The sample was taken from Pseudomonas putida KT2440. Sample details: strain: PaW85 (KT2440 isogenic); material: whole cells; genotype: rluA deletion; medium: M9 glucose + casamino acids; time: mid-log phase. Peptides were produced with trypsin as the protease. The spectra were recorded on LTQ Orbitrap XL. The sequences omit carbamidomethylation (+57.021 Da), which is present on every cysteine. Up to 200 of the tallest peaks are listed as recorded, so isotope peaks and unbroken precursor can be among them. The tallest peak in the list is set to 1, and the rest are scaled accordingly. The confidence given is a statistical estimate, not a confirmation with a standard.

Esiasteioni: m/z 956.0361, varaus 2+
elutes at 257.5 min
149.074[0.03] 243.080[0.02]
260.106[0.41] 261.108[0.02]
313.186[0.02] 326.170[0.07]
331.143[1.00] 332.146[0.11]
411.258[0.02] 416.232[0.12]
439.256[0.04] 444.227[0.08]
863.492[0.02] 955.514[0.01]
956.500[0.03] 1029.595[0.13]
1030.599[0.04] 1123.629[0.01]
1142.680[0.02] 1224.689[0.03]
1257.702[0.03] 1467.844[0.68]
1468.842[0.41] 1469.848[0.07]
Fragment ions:
* 1029.595 = y9
* 1142.680 = y10 +I
* 1257.702 = y11 +D
* 1467.844 = y13 +PL
* 260.106 = b2 +MQ
* 331.143 = b3 +A
* 444.227 = b4 +I
* 243.080 = b2-NH3
* 416.232 = a4
* 313.186 = internal-QAI
* 326.170 = internal-PLD
* 439.256 = internal-IPLD
* 261.108 = b2 M+1
* 332.146 = b3 M+1
* 1030.599 = y9 M+1
* 1468.842 = y13 M+1
* 1469.848 = y13 M+2
Likeliest peptide: MQAIPLDIPEVVLFTPK
Reliability: 90%
Mods: none; Chemical formula: C90H147N19O24S; Calculated monoisotopic mass: 1910.0587 Da; Precursor mass error: -0.6 ppm; Share of listed intensity explained: 96%; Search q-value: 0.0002